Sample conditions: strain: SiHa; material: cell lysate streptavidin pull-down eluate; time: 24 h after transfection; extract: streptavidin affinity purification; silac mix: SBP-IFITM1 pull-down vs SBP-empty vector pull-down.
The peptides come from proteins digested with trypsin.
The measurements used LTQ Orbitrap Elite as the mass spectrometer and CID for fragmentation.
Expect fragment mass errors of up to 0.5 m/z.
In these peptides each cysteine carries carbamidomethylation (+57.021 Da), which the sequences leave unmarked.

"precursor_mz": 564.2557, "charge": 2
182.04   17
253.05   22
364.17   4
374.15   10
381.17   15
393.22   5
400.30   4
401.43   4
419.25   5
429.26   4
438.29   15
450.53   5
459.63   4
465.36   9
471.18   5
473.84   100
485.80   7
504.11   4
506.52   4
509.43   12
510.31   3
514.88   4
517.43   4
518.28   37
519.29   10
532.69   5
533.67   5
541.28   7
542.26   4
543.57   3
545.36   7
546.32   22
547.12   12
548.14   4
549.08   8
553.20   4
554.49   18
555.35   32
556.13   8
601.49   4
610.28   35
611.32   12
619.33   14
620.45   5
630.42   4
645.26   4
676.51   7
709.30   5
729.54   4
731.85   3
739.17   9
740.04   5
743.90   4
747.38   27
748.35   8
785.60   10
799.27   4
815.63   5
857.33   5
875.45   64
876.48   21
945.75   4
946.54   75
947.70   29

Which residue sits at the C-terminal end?
Residue: tyrosine (Y).

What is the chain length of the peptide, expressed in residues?
11 residues.

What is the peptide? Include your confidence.
M[+15.9949]VGDVTGAQAY [0.99]

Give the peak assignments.
182.04,y1
253.05,y2
364.17,y3-NH3
381.17,y3
419.25,b4
509.43,y5
510.31,y5 isotope
518.28,b5
519.29,b5 isotope
555.35,parent-H2O^2
610.28,y6
611.32,y6 isotope
619.33,b6
620.45,b6 isotope
709.30,y7
747.38,b8
748.35,b8 isotope
875.45,b9
876.48,b9 isotope
946.54,b10
947.70,b10 isotope